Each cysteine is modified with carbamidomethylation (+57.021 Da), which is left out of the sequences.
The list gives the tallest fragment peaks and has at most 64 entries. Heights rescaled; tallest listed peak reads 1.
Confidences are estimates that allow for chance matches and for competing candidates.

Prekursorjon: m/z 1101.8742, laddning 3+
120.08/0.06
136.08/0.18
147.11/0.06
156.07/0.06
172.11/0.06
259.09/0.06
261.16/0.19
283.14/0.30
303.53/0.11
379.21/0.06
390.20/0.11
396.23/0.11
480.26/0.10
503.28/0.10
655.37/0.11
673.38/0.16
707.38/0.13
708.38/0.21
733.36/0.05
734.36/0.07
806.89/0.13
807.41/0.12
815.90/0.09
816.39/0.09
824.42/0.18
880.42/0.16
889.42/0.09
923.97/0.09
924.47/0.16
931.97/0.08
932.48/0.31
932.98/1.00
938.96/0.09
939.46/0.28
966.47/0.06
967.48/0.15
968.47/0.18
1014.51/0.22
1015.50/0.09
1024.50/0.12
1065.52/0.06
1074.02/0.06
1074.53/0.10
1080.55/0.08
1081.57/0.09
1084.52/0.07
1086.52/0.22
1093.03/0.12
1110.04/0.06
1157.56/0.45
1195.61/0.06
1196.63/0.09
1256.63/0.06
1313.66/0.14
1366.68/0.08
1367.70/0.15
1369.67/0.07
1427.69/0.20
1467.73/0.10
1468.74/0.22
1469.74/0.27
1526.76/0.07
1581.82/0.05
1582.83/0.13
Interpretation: AHHITLPATEVDEDTFVNGVAFDGSSITGFR
Estimated probability: 0.90
Mods: none; Calculated monoisotopic mass: 3302.5844 Da; Error: +5.0 ppm; Explained intensity: 36%; Backbone bonds with an ion: 12 of 30; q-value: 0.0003; Protein: Glutamine synthetase (glnA, A0ABT6TCY0); Observed mass: 3302.601 Da
Fragment annotation:
* 120.08 = imm F
* 379.21 = y3
* 480.26 = y4
* 655.37 = b6-H2O
* 673.38 = b6
* 806.89 = b15-H2O²⁺
* 807.41 = y8-NH3
* 815.90 = b15²⁺
* 824.42 = y8
* 880.42 = b16-H2O²⁺
* 889.42 = b16²⁺
* 938.96 = b17²⁺
* 939.46 = y9
* 1015.50 = b19-H2O²⁺
* 1024.50 = b19²⁺
* 1065.52 = b20-NH3²⁺
* 1074.02 = b20²⁺
* 1074.53 = b20²⁺ iso1
* 1086.52 = y10
* 1157.56 = y11
* 1256.63 = y12
* 1313.66 = y13
* 1427.69 = y14
* 1526.76 = y15

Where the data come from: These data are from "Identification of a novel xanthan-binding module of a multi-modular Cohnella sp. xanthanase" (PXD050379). Material from Cohnella sp. was analysed. The sample: strain: 56 VKM B-36720; genome: JAZDQE000000000; material: culture supernatant (secretome); extract: in-gel tryptic digest. The peptides result from digestion with trypsin. Spectra were recorded on Q Exactive HF using HCD fragmentation.